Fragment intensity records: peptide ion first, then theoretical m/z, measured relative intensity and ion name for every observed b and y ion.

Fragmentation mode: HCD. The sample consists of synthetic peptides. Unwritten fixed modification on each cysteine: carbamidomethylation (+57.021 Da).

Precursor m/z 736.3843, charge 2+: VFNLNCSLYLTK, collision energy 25
998.498, 1.000 "y8"; 1225.625, 0.798 "y10"; 361.187, 0.623 "b3"; 1111.582, 0.459 "y9"; 247.144, 0.433 "b2"; 884.455, 0.399 "y7";
613.316, 0.302 "y10++"; 248.160, 0.302 "y2"; 686.850, 0.254 "y11++"; 361.245, 0.242 "y3"; 524.308, 0.241 "y4"; 724.424, 0.221 "y6";
474.271, 0.148 "b4"; 147.113, 0.120 "y1"; 588.314, 0.088 "b5"; 637.392, 0.059 "y5"; 1372.693, 0.045 "y11"; 556.294, 0.044 "y9++";
948.461, 0.033 "b8"; 1224.608, 0.033 "b10"; 748.345, 0.031 "b6"; 499.752, 0.029 "y8++"; 835.377, 0.021 "b7"; 1325.656, 0.019 "b11"

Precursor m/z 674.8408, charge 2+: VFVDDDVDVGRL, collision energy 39
444.293, 1.000 "y4"; 247.144, 0.775 "b2"; 1003.469, 0.483 "y9"; 658.388, 0.389 "y6"; 1102.537, 0.356 "y10"; 773.415, 0.293 "y7";
888.442, 0.282 "y8"; 559.320, 0.246 "y5"; 345.224, 0.193 "y3"; 1004.457, 0.148 "b9"; 1249.606, 0.049 "y11"; 288.203, 0.037 "y2";
346.213, 0.020 "b3"; 132.102, 0.016 "y1"; 461.239, 0.007 "b4"

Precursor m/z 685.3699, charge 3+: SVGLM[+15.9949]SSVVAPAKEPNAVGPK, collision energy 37
1107.616, 1.000 "y11"; 682.388, 0.981 "y7"; 244.129, 0.647 "b3"; 187.108, 0.528 "b2"; 554.311, 0.500 "y11++"; 301.187, 0.470 "y3";
1178.653, 0.407 "y12"; 811.431, 0.344 "y8"; 244.166, 0.274 "y2"; 589.830, 0.257 "y12++"; 147.113, 0.246 "y1"; 1277.721, 0.226 "y13";
939.526, 0.186 "y9"; 639.364, 0.156 "y13++"; 1010.563, 0.149 "y10"; 775.930, 0.128 "y16++"; 357.213, 0.068 "b4"; 849.448, 0.065 "y17++";
470.267, 0.063 "y9++"; 400.255, 0.062 "y4"; 471.293, 0.062 "y5"; 688.898, 0.057 "y14++"; 585.336, 0.057 "y6"

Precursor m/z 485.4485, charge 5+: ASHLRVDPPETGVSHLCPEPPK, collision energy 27
438.738, 1.000 "b8++"; 341.218, 0.744 "y3"; 390.212, 0.611 "b7++"; 610.808, 0.428 "y11++"; 661.332, 0.377 "y12++"; 551.786, 0.317 "b10++";
779.416, 0.297 "b7"; 567.314, 0.269 "y5"; 487.264, 0.215 "b9++"; 532.763, 0.213 "y9++"; 244.166, 0.165 "y2"; 582.298, 0.152 "y10++";
147.113, 0.152 "y1"; 727.344, 0.131 "y6"; 619.641, 0.094 "b17+++"; 441.224, 0.091 "y12+++"; 840.428, 0.087 "y7"; 489.247, 0.086 "y8++";
159.076, 0.073 "b2"; 284.160, 0.066 "y5++"; 876.469, 0.065 "b8"; 470.261, 0.064 "y4"; 566.297, 0.062 "b16+++"; 260.477, 0.061 "b7+++";
602.309, 0.060 "b11++"; 620.305, 0.055 "y17+++"; 171.113, 0.054 "y3++"; 880.420, 0.042 "y16++"

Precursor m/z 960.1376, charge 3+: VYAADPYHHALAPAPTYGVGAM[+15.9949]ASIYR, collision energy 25
701.345, 1.000 "y13++"; 1309.632, 0.853 "b12"; 884.429, 0.808 "y8"; 655.320, 0.670 "b12++"; 785.390, 0.631 "y15++"; 1401.683, 0.553 "y13";
1477.722, 0.479 "b14"; 1040.519, 0.439 "y10"; 739.365, 0.349 "b14++"; 619.801, 0.318 "b11++"; 1238.595, 0.289 "b11"; 1203.583, 0.286 "y11";
1180.086, 0.255 "y22++"; 1569.773, 0.253 "y15"; 820.909, 0.234 "y16++"; 563.259, 0.211 "b10++"; 838.415, 0.205 "b16++"; 263.139, 0.179 "b2";
997.992, 0.165 "b19++"; 948.457, 0.156 "b18++"; 983.498, 0.151 "y9"; 1304.630, 0.151 "y12"; 602.295, 0.149 "y11++"; 1125.511, 0.142 "b10";
520.240, 0.141 "b5"; 334.176, 0.137 "b3"; 1273.118, 0.123 "y24++"; 827.408, 0.110 "y7"; 703.846, 0.100 "b13++"; 736.864, 0.099 "y14++";
756.371, 0.088 "y6"; 338.182, 0.086 "y2"; 1026.502, 0.084 "b20++"

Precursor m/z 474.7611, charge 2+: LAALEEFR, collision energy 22
764.394, 1.000 "y6"; 185.128, 0.600 "b2"; 580.273, 0.406 "y4"; 693.357, 0.307 "y5"; 835.431, 0.285 "y7"; 256.166, 0.274 "b3";
382.701, 0.101 "y6++"; 451.230, 0.091 "y3"; 322.187, 0.055 "y2"; 369.250, 0.054 "b4"; 418.219, 0.032 "y7++"; 347.182, 0.025 "y5++";
498.292, 0.019 "b5"; 175.119, 0.015 "y1"; 627.335, 0.007 "b6"; 774.403, 0.002 "b7"; 290.640, 0.002 "y4++"

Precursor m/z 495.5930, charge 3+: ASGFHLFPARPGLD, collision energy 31
725.394, 1.000 "y7"; 872.462, 0.546 "y8"; 707.367, 0.337 "y13++"; 985.547, 0.306 "y9"; 561.806, 0.192 "y10++"; 628.341, 0.155 "y6";
363.201, 0.151 "y7++"; 401.203, 0.136 "y4"; 159.076, 0.125 "b2"; 663.851, 0.118 "y12++"; 613.309, 0.088 "b6"; 134.045, 0.086 "y1";
500.225, 0.068 "b5"; 760.378, 0.066 "b7"; 557.304, 0.051 "y5"; 619.825, 0.050 "b12++"; 676.367, 0.035 "b13++"; 635.341, 0.025 "y11++";
1122.605, 0.022 "y10"; 542.788, 0.018 "b10++"; 436.735, 0.012 "y8++"; 247.129, 0.010 "y2"

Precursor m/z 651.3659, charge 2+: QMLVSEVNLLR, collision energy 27
830.473, 1.000 "y7"; 929.541, 0.432 "y8"; 1042.625, 0.381 "y9"; 373.190, 0.229 "b3"; 260.106, 0.229 "b2"; 743.441, 0.165 "y6";
614.398, 0.157 "y5"; 515.330, 0.111 "y4"; 175.119, 0.063 "y1"; 472.259, 0.044 "b4"; 288.203, 0.044 "y2"; 1173.666, 0.030 "y10";
465.274, 0.028 "y8++"; 401.287, 0.023 "y3"; 521.816, 0.010 "y9++"; 559.291, 0.008 "b5"; 415.740, 0.006 "y7++"; 688.333, 0.006 "b6";
787.402, 0.004 "b7"

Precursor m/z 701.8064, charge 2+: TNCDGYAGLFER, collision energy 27
692.373, 1.000 "y6"; 1187.515, 0.724 "y10"; 621.336, 0.680 "y5"; 912.457, 0.668 "y8"; 1027.484, 0.660 "y9"; 216.098, 0.377 "b2";
451.230, 0.237 "y3"; 594.261, 0.204 "y10++"; 855.436, 0.190 "y7"; 175.119, 0.145 "y1"; 304.162, 0.138 "y2"; 376.129, 0.126 "b3";
651.283, 0.087 "y11++"; 564.314, 0.041 "y4"; 491.155, 0.039 "b4"; 711.240, 0.027 "b6"

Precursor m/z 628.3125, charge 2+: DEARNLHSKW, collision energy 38
699.342, 1.000 "b6"; 836.401, 0.733 "b7"; 333.192, 0.375 "y2"; 586.258, 0.363 "b5"; 418.704, 0.311 "b7++"; 526.268, 0.273 "b9++";
245.077, 0.251 "b2"; 923.433, 0.216 "b8"; 462.220, 0.173 "b8++"; 472.215, 0.164 "b4"; 420.224, 0.164 "y3"; 205.097, 0.126 "y1"

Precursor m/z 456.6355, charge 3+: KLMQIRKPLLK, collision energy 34
620.402, 1.000 "y10++"; 563.860, 0.646 "y9++"; 147.113, 0.571 "y1"; 260.197, 0.286 "y2"; 611.397, 0.199 "b10++"; 554.855, 0.175 "b9++";
770.471, 0.153 "b6"; 995.672, 0.132 "y8"; 498.340, 0.108 "y8++"; 242.186, 0.086 "b2"; 470.334, 0.085 "y4"; 754.530, 0.061 "y6";
598.429, 0.046 "y5"; 1126.713, 0.038 "y9"; 449.786, 0.032 "b7++"; 898.565, 0.030 "b7"; 373.281, 0.022 "y3"; 385.739, 0.021 "b6++"

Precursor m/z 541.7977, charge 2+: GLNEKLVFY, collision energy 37
182.081, 1.000 "y1"; 329.150, 0.491 "y2"; 655.377, 0.347 "b6"; 754.446, 0.236 "b7"; 414.198, 0.186 "b4"; 171.113, 0.174 "b2";
285.156, 0.138 "b3"; 542.293, 0.107 "b5"; 669.397, 0.043 "y5"; 901.514, 0.036 "b8"; 912.483, 0.017 "y7"; 798.440, 0.011 "y6";
271.650, 0.004 "b5++"

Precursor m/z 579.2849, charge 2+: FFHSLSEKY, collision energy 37
432.203, 1.000 "b3"; 310.176, 0.576 "y2"; 182.081, 0.423 "y1"; 519.235, 0.351 "b4"; 526.251, 0.225 "y4"; 726.367, 0.155 "y6";
320.171, 0.155 "y5++"; 863.426, 0.136 "y7"; 632.319, 0.076 "b5"; 719.351, 0.075 "b6"; 439.219, 0.073 "y3"; 639.335, 0.062 "y5";
295.144, 0.046 "b2"; 848.394, 0.038 "b7"; 505.751, 0.022 "y8++"; 1010.494, 0.018 "y8"; 976.489, 0.012 "b8"; 488.748, 0.006 "b8++"

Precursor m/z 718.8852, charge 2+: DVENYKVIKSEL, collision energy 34
215.103, 1.000 "b2"; 476.271, 0.703 "y4"; 848.415, 0.410 "b7"; 344.145, 0.380 "b3"; 621.251, 0.364 "b5"; 458.188, 0.362 "b4";
589.356, 0.304 "y5"; 816.519, 0.277 "y7"; 688.424, 0.210 "y6"; 961.499, 0.197 "b8"; 611.838, 0.170 "y10++"; 132.102, 0.135 "y1";
979.582, 0.106 "y8"; 348.177, 0.105 "y3"; 588.817, 0.088 "b10++"; 1093.625, 0.084 "y9"; 653.338, 0.079 "b11++"; 547.316, 0.074 "y9++";
1222.668, 0.068 "y10"; 661.372, 0.062 "y11++"; 261.145, 0.060 "y2"; 749.346, 0.059 "b6"; 408.763, 0.033 "y7++"; 1089.594, 0.028 "b9";
1176.626, 0.025 "b10"; 490.295, 0.025 "y8++"